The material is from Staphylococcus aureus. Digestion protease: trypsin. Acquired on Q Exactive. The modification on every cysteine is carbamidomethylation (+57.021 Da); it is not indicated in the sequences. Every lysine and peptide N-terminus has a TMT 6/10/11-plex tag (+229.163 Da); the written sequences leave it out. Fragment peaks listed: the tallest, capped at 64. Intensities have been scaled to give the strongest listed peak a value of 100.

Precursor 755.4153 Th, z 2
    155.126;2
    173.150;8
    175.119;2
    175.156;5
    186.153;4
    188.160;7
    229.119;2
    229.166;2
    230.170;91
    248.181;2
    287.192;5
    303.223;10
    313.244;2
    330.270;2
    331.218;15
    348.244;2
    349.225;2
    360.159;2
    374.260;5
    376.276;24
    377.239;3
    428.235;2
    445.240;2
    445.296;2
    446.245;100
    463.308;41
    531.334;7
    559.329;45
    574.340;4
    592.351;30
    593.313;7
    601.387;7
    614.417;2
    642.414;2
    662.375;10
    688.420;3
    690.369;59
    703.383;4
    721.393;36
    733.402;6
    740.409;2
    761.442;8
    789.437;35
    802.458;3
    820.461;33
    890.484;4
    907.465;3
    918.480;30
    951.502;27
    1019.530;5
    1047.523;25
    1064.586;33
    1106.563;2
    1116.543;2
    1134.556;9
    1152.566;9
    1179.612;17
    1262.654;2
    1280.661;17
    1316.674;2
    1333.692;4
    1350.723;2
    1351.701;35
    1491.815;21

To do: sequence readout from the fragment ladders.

The precursor, m/z 755.4153 with charge state 2+, has neutral mass 1508.816 Da.

y series, read from the C-terminus, starting from water plus a proton (19.018):
y1 376.276: +357.258 = K(+229.16)
y2 463.308: +87.032 = S
y3 592.351: +129.043 = E
y4 721.393: +129.042 = E
y5 820.461: +99.068 = V
y6 951.502: +131.041 = M
y7 1064.586: +113.084 = L/I
y8 1179.612: +115.026 = D
Last y ion to MH+: 330.21 = T with the terminal +229.16

b ions, from the N-terminus, starting at a proton (1.007):
b1 331.218: +330.211 = T with the terminal +229.16
b2 446.245: +115.027 = D
b3 559.329: +113.084 = L/I
b4 690.369: +131.040 = M
b5 789.437: +99.068 = V
b6 918.480: +129.043 = E
b7 1047.523: +129.043 = E
b8 1134.556: +87.033 = S
What is left from the last b ion to MH+ less water: 357.26 = K(+229.16)

The matched peptide is TDLMVEESK, calculated mass 1508.816 Da. The ladders do not distinguish L from I.

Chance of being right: 0.99
Fragment matches:
- b2, 446.245
- intact tag, 230.170
- b4, 690.369
- b3, 559.329
- y2, 463.308
- y4, 721.393
- b5, 789.437
- y7, 1064.586
- y5, 820.461
- b6, 918.480
- y3, 592.351
- y6, 951.502
- b7, 1047.523
- y1, 376.276
- y8, 1179.612
- b1, 331.218
- a4, 662.375
- a1, 303.223
- b8, 1134.556
- a5, 761.442
- a3, 531.334
- a7, 1019.530
- y4-18, 703.383
- a6, 890.484
- y3-18, 574.340
- y5-18, 802.458
- internal DL, 229.119
- internal DLM, 360.159
- b2-18, 428.235
- a8, 1106.563
- b8-18, 1116.543
- y2-18, 445.296